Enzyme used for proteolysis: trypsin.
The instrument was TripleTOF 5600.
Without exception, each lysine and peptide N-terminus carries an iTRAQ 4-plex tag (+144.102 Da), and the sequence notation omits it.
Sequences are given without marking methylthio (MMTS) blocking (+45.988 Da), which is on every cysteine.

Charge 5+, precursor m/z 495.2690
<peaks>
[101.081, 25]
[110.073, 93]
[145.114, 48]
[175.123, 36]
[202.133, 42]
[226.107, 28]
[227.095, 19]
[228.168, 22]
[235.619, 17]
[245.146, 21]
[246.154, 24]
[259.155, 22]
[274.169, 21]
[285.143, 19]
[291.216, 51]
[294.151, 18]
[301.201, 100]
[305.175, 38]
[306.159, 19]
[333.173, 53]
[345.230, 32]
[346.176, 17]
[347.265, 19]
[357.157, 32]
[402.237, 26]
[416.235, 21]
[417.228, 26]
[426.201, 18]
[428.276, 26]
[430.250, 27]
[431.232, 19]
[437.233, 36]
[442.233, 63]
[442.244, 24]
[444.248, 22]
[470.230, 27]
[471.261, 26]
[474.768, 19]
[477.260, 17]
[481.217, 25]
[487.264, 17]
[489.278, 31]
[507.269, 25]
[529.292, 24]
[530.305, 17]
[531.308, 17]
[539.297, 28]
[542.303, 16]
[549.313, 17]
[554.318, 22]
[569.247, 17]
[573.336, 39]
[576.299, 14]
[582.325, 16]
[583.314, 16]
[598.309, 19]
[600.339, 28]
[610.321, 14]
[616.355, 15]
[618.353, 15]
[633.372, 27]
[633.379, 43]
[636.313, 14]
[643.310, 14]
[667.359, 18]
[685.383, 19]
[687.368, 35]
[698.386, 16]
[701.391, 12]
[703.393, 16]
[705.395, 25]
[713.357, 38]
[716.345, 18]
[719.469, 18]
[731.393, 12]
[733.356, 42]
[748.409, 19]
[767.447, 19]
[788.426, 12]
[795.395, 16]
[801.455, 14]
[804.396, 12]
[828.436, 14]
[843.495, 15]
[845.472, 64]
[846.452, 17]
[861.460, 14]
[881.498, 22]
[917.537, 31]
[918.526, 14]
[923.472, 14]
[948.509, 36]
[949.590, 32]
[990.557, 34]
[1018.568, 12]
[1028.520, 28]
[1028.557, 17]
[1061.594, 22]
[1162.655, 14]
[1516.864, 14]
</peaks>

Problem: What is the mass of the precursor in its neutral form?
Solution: The value is 2471.309 Da, the product of (m/z − 1.00728) and 5.

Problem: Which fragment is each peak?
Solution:
633.379 y(4)
748.409 y(5) +D
948.509 y(7) +SI
474.768 y(7)++
1061.594 y(8) +I
531.308 y(8)++
1162.655 y(9) +T
431.232 y(10)+++ +E
554.318 y(12)+++ +PK
202.133 b(1) +G
333.173 b(2) +M
470.230 b(3) +H
235.619 b(3)++
357.157 b(5)++ +QD
616.355 y(4)-NH3
731.393 y(5)-NH3
843.495 y(6)-H2O
582.325 b(8)-H2O++
305.175 a(2)
442.233 a(3)
110.073 immonium H

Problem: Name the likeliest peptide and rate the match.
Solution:
  GMHQDVPKETISIDKGER (confidence 99%)

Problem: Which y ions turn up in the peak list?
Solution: y4, y5, y7, y8, y9, y10 and y12.

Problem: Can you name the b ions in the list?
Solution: b1, b2, b3 and b5.

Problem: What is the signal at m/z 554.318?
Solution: Peak at m/z 554.318, assigned y(12)+++: the last 12 residues (PKETISIDKGER), charge 3+.